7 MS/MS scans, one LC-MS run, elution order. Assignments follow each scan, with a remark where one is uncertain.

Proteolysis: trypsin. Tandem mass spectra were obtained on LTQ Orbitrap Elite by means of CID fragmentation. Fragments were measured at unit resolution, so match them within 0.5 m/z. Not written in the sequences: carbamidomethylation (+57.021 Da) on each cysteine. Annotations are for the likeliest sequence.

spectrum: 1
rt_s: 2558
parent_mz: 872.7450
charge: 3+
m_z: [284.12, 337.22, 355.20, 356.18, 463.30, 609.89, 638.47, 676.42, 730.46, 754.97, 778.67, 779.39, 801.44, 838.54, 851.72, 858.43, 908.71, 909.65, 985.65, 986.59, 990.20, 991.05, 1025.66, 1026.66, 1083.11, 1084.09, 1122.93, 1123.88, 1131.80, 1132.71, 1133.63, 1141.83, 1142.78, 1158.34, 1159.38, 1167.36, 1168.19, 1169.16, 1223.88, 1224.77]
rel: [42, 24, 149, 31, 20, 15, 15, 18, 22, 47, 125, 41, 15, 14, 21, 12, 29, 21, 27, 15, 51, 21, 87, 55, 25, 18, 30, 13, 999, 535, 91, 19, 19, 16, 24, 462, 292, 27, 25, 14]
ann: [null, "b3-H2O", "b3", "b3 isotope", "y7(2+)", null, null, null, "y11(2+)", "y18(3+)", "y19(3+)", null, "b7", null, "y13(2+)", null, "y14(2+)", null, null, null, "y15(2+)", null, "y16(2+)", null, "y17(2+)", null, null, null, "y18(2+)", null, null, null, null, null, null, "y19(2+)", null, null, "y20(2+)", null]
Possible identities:
- K(+42.01)LAPDAYNNQIEYEHRAPECR - highly likely

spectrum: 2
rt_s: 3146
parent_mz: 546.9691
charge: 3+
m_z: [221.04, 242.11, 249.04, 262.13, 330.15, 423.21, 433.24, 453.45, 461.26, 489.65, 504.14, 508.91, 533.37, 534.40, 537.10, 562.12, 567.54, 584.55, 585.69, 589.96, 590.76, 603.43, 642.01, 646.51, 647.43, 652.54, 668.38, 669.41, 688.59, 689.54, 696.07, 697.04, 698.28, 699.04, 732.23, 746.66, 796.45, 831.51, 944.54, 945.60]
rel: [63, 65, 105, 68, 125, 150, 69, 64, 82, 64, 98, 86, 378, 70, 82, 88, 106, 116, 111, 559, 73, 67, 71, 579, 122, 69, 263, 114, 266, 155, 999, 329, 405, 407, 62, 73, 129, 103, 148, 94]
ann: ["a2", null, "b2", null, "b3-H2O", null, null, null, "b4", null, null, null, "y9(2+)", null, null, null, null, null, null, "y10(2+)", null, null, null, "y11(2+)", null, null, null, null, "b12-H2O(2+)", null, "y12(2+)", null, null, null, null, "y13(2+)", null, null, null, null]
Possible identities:
- FTVLISPHVNK(+42.01)DAR - almost certain

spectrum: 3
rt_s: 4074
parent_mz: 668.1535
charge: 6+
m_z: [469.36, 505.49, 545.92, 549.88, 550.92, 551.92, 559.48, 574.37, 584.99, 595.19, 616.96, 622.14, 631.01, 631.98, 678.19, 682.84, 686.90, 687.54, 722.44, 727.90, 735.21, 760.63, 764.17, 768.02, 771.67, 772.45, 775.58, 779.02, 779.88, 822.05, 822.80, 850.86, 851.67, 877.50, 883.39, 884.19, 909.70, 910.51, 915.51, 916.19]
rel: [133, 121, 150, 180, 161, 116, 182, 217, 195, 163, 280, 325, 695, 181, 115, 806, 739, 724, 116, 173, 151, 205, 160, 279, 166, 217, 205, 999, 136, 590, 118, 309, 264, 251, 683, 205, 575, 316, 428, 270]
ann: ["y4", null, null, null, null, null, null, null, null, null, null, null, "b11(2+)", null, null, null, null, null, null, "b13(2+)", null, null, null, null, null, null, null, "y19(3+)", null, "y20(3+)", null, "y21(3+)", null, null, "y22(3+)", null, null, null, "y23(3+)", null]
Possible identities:
- LGYTTGHIWACPPSEGDDYIFHCHPPDQK(+42.01)IPKPK - more likely than not
- LGYTTGHIWACPPSEGDDYIFHCHPPDQKIPK(+42.01)PK - less likely

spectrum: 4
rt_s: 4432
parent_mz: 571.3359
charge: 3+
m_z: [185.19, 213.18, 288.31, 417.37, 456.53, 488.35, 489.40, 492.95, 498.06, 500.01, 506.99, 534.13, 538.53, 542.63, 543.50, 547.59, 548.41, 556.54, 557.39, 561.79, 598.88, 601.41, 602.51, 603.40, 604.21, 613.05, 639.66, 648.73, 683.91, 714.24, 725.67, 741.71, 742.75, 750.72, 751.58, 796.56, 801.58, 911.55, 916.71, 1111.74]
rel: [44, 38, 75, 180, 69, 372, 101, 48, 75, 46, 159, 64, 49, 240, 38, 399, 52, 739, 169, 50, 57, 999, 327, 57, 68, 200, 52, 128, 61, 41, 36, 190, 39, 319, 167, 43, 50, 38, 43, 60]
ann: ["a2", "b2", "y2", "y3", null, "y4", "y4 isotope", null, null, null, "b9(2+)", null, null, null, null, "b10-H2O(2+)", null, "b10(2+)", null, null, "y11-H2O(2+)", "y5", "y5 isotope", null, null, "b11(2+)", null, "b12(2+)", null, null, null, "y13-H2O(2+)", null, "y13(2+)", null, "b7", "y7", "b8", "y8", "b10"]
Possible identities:
- VIDK(+42.01)KGIDTVLAELR - more likely than not
- VIDKK(+42.01)GIDTVLAELR - less likely

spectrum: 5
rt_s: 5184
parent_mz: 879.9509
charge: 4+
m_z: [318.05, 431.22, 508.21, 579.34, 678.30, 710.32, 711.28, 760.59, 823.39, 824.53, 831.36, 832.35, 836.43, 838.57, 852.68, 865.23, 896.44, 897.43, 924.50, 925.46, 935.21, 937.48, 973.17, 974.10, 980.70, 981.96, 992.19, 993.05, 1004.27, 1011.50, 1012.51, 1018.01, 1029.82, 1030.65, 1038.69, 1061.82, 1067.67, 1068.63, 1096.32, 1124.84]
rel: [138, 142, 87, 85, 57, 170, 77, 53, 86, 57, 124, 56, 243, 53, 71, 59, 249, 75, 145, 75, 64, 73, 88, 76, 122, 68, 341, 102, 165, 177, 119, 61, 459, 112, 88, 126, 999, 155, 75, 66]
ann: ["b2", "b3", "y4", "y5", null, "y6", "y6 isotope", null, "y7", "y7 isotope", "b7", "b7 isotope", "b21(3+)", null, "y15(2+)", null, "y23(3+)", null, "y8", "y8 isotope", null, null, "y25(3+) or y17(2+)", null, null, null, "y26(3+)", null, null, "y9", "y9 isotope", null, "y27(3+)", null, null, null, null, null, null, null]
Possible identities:
- FK(+42.01)LLGDDPKEEEKLESHLQNLSTLMAPTYK - more likely than not
- (+42.01)-FKLLGDDPKEEEKLESHLQNLSTLMAPTYK - less likely

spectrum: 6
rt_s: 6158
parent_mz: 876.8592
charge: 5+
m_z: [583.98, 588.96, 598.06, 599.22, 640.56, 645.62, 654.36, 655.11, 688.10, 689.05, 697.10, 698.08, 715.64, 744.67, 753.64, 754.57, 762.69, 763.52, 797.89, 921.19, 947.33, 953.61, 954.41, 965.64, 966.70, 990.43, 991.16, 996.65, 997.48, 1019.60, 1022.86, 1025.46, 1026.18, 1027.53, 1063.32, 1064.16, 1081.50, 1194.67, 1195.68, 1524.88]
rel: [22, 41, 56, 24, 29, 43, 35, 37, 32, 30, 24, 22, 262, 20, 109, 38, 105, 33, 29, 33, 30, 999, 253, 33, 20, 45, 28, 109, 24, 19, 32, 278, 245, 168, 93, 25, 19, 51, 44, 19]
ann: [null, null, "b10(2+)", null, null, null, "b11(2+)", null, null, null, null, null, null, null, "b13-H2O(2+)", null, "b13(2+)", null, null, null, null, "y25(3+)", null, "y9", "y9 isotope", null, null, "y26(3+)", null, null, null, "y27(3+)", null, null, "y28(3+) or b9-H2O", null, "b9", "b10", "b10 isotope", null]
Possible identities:
- YLFIDRDGTLISEPPSDFQVDRFDKLAFEPGVIPELLK - about even

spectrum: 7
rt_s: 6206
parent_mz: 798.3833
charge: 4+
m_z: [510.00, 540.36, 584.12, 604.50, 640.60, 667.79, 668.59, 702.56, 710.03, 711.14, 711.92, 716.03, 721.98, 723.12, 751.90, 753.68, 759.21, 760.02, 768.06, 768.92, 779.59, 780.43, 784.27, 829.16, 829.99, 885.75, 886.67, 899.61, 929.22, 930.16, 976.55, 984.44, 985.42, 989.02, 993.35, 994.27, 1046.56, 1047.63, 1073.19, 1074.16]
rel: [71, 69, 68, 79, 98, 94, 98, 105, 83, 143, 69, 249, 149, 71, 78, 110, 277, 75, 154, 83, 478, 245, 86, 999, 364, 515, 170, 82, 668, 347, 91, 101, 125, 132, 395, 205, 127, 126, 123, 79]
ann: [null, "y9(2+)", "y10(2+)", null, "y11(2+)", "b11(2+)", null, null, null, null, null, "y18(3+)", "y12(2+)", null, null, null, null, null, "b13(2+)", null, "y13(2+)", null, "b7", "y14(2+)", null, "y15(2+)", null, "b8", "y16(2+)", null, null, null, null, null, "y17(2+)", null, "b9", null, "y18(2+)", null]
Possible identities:
- LNEKALDDFCQSLVDYLSAGHFSIYER - almost certain